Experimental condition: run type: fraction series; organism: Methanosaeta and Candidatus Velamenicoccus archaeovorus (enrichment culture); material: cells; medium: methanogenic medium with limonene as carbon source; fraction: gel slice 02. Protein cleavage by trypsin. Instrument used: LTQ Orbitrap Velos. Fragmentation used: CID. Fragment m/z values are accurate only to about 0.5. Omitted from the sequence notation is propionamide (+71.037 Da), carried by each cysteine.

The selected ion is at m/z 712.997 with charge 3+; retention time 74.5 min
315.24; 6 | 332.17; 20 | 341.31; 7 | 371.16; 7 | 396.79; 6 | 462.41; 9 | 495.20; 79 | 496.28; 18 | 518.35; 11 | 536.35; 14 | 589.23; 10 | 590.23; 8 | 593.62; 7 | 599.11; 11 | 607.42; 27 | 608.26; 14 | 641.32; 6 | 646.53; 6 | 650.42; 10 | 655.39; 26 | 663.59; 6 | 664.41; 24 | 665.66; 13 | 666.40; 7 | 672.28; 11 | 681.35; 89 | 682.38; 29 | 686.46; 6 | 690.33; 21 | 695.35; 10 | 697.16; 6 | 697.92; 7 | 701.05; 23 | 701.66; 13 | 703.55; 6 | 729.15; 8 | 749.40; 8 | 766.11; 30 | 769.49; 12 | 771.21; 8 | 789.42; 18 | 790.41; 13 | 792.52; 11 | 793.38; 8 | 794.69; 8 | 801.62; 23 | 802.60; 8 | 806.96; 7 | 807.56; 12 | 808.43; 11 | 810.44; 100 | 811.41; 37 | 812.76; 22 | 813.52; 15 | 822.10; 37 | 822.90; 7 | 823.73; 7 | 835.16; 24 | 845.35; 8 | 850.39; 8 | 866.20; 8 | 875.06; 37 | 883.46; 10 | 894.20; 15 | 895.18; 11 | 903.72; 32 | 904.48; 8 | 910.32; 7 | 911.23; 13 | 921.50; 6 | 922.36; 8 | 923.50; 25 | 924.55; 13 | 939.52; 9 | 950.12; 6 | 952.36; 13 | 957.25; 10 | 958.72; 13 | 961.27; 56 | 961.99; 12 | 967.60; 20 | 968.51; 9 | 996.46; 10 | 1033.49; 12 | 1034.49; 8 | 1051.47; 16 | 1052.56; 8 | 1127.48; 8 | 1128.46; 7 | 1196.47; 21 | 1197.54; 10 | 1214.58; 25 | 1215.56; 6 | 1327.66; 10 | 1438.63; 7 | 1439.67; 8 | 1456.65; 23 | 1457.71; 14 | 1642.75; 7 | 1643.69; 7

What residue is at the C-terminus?
That is lysine (K).

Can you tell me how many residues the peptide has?
Residues: 18.

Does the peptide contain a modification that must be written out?
No, there is none to report.

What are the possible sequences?
SETAFATVDEYLEWYQGK (near certain)

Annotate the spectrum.
332.17 (y3), 495.20 (y4), 681.35 (y5), 341.31 (y5 2+), 810.44 (y6), 923.50 (y7), 766.11 (y12 2+), 801.62 (y13 2+), 875.06 (y14 2+), 910.32 (y15 2+), 961.27 (y16 2+), 536.35 (b5), 922.36 (b9), 1051.47 (b10), 1214.58 (b11), 1327.66 (b12), 1456.65 (b13), 1642.75 (b14), 822.10 (b14 2+), 903.72 (b15 2+), 967.60 (b16 2+), 315.24 (y3-NH3), 371.16 (b4-H2O), 589.23 (b6-H2O), 690.33 (b7-H2O), 789.42 (b8-H2O), 1033.49 (b10-H2O), 655.39 (b12-H2O 2+), 1438.63 (b13-H2O), 664.41 (b12 2+ or y5-NH3), 792.52 (y13-H2O 2+ or y6-H2O), 496.28 (y4 iso1), 682.38 (y5 iso1), 811.41 (y6 iso1), 924.55 (y7 iso1), 1034.49 (b10-H2O iso1), 1052.56 (b10 iso1), 1457.71 (b13 iso1), 1643.69 (b14 iso1)

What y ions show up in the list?
y3, y4, y5, y6, y7, y12, y13, y14, y15 and y16.

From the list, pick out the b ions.
b5, b9, b10, b11, b12, b13, b14, b15 and b16.